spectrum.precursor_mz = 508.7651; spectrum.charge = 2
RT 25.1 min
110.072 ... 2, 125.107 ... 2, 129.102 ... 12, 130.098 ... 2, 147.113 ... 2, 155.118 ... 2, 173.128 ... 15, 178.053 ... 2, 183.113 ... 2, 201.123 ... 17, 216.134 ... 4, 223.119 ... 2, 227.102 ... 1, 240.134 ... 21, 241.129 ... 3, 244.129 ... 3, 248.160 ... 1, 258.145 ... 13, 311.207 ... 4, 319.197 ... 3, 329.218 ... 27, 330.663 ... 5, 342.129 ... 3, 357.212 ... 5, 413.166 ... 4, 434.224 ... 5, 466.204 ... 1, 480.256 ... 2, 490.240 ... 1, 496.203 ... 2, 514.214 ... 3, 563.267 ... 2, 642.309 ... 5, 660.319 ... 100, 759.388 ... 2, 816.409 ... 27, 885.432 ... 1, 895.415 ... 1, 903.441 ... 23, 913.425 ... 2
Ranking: {"LSGVPEDATK": "firm"}
Monoisotopic mass: 1015.5186 Da; Mass error: -2.9 ppm; Matched intensity: 90%; Bond coverage: 9 of 9; Protein match: RNA-binding protein 6 (RBM6, P78332); Protein positions: 460-469; Taxon: Homo sapiens; Order taken from the database: none
Peaks accounted for: 129.10: y1-18, 147.11: y1, 173.13: a2, 183.11: b2-18, 201.12: b2, 227.10: int(PE), 240.13: b3-18, 244.13: int(SGV), 248.16: y2, 258.15: b3, 319.20: y3, 329.22: a4, 330.66: y6^2, 342.13: int(PED), 357.21: b4, 413.17: int(PEDA), 434.22: y4, 514.21: int(PEDAT), 563.27: y5, 642.31: y6-18, 660.32: y6, 759.39: y7, 816.41: y8, 885.43: y9-18, 903.44: y9

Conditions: The biological source of the sample is Homo sapiens. Experimental condition: strain: U2OS; material: cells; extract: SUMO-modified peptides enriched; method: Q Exactive HF, unfractionated; fraction: unfractionated. For digestion, trypsin was used. The fragments were produced by HCD.